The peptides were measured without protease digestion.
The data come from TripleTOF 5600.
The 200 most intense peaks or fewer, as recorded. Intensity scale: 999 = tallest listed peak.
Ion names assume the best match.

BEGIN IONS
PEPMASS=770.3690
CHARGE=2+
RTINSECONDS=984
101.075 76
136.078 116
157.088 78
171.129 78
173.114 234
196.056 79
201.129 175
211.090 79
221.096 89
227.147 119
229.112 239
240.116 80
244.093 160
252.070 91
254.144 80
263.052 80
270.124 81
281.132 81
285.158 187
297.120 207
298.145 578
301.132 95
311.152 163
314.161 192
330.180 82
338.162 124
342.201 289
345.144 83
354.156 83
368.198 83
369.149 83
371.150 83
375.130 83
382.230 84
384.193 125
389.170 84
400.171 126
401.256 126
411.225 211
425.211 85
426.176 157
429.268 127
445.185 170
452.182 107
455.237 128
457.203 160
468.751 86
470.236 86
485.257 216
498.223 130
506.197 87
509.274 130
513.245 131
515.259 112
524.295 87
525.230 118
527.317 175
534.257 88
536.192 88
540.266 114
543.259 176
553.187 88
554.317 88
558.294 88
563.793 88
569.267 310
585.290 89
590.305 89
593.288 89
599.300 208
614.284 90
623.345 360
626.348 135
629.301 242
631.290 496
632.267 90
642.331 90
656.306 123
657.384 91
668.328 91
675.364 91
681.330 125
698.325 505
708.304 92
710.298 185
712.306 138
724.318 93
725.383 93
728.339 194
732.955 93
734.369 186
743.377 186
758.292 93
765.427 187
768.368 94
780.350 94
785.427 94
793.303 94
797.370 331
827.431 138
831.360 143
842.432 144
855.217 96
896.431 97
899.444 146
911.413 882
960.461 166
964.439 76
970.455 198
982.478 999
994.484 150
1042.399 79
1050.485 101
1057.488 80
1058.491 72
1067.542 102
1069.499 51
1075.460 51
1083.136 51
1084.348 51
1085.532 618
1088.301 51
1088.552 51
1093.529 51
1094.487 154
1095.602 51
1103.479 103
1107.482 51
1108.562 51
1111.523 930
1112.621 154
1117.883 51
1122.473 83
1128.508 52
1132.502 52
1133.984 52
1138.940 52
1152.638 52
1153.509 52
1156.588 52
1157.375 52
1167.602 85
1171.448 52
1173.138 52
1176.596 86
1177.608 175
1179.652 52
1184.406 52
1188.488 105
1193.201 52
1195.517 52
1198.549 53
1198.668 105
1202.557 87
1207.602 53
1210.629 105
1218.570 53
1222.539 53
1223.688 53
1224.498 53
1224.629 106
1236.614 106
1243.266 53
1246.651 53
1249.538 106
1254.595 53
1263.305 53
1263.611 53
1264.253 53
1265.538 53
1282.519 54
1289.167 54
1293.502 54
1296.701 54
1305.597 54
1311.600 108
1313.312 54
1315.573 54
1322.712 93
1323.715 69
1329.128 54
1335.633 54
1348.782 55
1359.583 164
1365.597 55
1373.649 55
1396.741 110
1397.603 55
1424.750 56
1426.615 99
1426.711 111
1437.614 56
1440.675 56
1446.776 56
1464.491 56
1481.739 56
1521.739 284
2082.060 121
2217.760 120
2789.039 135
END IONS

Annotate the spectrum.
  384.193 y3 +EVH
  455.237 y4 +A
  569.267 y5 +N
  698.325 y6 +E
  797.370 y7 +V
  911.413 y8 +N
  982.478 y9 +A
  1111.523 y10 +E
  1224.629 y11 +I
  1311.600 y12 +S
  656.306 y12(2+)
  1426.615 y13 +D
  229.112 b2 +ID
  558.294 b5 +SIE
  629.301 b6 +A
  743.377 b7 +N
  842.432 b8 +V
  1085.532 b10 +EN
  1156.588 b11 +A
  780.350 y7-NH3
  964.439 y9-H2O
  1093.529 y10-H2O
  1094.487 y10-NH3
  1207.602 y11-NH3
  298.145 b3-H2O
  411.225 b4-H2O
  540.266 b5-H2O
  1067.542 b10-H2O
  201.129 a2
  244.093 int. EN
  285.158 int. ANV
  457.203 int. NVEN

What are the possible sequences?
1. IDSIEANVENAEVH | 0.99

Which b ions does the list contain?
b2, b5, b6, b7, b8, b10 and b11.

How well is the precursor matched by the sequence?
theoretical_mz=770.3679; error=+1.4 ppm.

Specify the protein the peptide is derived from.
Syntaxin-7 (STX7, O15400), residues 203 to 216.